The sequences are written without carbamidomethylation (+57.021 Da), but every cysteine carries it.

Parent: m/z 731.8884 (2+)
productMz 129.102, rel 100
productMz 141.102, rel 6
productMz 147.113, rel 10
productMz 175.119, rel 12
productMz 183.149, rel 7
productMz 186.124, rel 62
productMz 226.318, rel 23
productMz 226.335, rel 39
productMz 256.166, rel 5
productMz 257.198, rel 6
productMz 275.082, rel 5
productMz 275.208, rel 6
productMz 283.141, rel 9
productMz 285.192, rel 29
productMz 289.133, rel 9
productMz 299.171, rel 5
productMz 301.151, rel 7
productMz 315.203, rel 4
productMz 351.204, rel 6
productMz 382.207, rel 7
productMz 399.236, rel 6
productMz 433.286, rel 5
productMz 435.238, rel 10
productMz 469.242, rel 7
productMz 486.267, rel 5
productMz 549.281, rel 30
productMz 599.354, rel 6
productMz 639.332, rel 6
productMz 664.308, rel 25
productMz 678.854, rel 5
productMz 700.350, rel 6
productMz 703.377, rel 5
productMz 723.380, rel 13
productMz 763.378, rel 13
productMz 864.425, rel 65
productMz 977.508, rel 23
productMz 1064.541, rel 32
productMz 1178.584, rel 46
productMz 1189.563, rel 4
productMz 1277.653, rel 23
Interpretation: GKVNSITVDNCKK - high
Calculated monoisotopic mass: 1461.7610 Da; Cleavages seen: 12 of 12; Protein: Adenylyl cyclase-associated protein 2 (Cap2, P52481); Protein positions: 368-380; Taxon: Rattus norvegicus; Precursor neutral mass: 1461.762 Da; Residues whose order the peaks leave open: none
Ions assigned:
y1-H2O+: 129.102
y1+: 147.113
b2+: 186.124
a3+: 257.198
internal-NC: 275.082
y2+: 275.208
internal-VNS-H2O: 283.141
b3+: 285.192
internal-CK: 289.133
internal-VNS: 301.151
b4-NH3+: 382.207
b4+: 399.236
y3+: 435.238
b5-NH3+: 469.242
b5+: 486.267
y4+: 549.281
b6+: 599.354
y11++: 639.332
y5+: 664.308
y12++: 703.377
p-NH3++: 723.380
y6+: 763.378
y7+: 864.425
y8+: 977.508
y9+: 1064.541
y10+: 1178.584
y11+: 1277.653

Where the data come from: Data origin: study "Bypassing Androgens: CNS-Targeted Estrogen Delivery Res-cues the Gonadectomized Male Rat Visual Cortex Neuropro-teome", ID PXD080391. Organism(s): Rattus norvegicus. Sample details: strain: Brown Norway; material: visual cortex; treatment: orchiectomy. Proteolytic enzyme: trypsin. Measured on Orbitrap Exploris 480.